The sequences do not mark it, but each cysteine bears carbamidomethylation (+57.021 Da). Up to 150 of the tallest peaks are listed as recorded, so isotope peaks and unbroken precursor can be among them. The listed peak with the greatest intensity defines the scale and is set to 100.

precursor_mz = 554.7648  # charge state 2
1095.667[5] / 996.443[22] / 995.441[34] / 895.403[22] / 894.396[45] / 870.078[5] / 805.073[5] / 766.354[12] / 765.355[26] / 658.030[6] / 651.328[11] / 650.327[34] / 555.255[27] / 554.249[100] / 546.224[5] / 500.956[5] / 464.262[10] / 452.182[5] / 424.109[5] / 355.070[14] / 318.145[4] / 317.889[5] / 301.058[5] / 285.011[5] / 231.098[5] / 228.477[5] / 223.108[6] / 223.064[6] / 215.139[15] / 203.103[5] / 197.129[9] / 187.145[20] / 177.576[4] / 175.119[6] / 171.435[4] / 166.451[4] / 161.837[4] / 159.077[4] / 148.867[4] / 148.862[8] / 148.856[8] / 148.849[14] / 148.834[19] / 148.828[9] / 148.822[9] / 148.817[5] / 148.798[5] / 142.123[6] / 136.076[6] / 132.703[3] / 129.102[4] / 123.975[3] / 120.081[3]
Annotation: 120.081 is imm(F), 175.119 is y1, 187.145 is a2, 197.129 is b2-H2O, 203.103 is int(TE-CO), 215.139 is b2, 231.098 is int(TE), 464.262 is y4, 650.327 is y6, 651.328 is y6 isotope, 765.355 is y7, 766.354 is y7 isotope, 894.396 is y8, 895.403 is y8 isotope, 995.441 is y9, 996.443 is y9 isotope
Interpretation: ITEDGEAFAR (prob. 0.99)
Modifications: none; Precursor error: -4.2 ppm; Share of listed intensity explained: 45%; Bonds covered: 6 of 9; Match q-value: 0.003; Precursor neutral mass: 1107.515 Da; Peptide ends: one end was not made by the enzyme

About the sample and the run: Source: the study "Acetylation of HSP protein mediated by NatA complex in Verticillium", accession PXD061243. Origin (species): Verticillium dahliae. Cleavage enzyme: trypsin. Instrument: Q Exactive; fragmentation: HCD.